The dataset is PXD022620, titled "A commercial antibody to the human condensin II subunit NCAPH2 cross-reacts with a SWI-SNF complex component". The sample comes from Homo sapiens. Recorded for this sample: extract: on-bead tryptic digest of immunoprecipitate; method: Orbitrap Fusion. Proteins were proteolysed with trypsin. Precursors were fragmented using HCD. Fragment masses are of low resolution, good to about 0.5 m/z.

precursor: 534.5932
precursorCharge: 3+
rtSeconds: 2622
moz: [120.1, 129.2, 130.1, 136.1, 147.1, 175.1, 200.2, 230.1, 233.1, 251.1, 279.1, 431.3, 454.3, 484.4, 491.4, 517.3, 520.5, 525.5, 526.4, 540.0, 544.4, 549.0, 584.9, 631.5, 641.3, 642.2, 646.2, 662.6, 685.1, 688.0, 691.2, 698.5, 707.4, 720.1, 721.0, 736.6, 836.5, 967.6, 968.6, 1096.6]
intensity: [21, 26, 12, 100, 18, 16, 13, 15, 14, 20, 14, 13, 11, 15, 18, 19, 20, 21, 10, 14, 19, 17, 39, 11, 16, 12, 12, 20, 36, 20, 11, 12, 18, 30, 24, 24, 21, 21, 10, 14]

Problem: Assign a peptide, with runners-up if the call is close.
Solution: {"YDNLEMEYLQKR": "very high"}

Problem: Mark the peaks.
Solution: 136.1 (imm. Y) | 175.1 (y(1)+) | 251.1 (a(2)+) | 279.1 (b(2)+) | 431.3 (y(3)+) | 484.4 (y(7)++) | 544.4 (y(4)+) | 549.0 (y(8)++) | 641.3 (b(10)-H2O++) | 662.6 (y(10)++) | 707.4 (y(5)+) | 720.1 (y(11)++) | 836.5 (y(6)+) | 967.6 (y(7)+) | 968.6 (y(7)+ iso1) | 1096.6 (y(8)+)